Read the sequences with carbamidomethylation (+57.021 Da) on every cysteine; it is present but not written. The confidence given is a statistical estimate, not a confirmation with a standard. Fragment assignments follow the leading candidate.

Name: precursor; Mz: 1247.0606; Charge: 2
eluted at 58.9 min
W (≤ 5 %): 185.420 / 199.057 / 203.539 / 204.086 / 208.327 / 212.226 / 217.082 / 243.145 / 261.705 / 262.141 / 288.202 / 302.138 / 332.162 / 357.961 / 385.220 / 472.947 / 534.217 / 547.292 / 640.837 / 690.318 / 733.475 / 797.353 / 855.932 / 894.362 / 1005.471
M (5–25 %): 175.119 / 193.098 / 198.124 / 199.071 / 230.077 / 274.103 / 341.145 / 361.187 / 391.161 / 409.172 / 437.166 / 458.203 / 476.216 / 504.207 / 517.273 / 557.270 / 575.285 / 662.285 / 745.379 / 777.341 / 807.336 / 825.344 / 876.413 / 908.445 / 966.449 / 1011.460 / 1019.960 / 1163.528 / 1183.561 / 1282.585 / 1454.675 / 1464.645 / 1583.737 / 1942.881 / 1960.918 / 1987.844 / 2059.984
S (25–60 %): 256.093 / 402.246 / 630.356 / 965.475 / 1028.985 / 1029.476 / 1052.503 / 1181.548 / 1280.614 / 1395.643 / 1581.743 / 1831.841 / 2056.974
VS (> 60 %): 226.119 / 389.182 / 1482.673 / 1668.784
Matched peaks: 175.119 y1, 198.124 int. PQ-CO, 199.071 b2-H2O, 217.082 b2, 226.119 int. PQ, 230.077 int. DN, 256.093 b3-H2O, 274.103 b3, 288.202 y2, 302.138 int. VSD, 385.220 y3-NH3, 389.182 int. YPQ, 402.246 y3, 409.172 a4, 437.166 b4, 476.216 int. PQYS, 517.273 y4, 534.217 b5, 575.285 int. PQYSV, 630.356 y5, 662.285 b6, 745.379 y6, 797.353 a7, 807.336 b7-H2O, 825.344 b7, 894.362 b8-H2O, 908.445 y7, 965.475 y8, 1011.460 b9, 1019.960 y18-H2O 2+, 1028.985 y18 2+, 1052.503 y9, 1163.528 y10-H2O, 1181.548 y10, 1280.614 y11, 1395.643 y12, 1464.645 y13-H2O, 1482.673 y13, 1581.743 y14, 1668.784 y15, 1831.841 y16, 1942.881 y17-NH3, 2056.974 y18
Plausible peptides:
  DTGYPQYSVSDVESGYDIDNIR	99%
Modified residues: none
Molecular formula: C107H157N27O42
Calculated monoisotopic mass: 2492.0979 Da
Precursor mass error: +3.5 ppm
Explained intensity: 79%
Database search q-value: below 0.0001
Observed mass: 2492.107 Da
Residues the ladder does not order: D1-T2

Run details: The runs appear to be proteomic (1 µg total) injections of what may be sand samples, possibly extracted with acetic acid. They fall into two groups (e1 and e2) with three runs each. Protein digestion was performed with trypsin. Peptide fragmentation: HCD.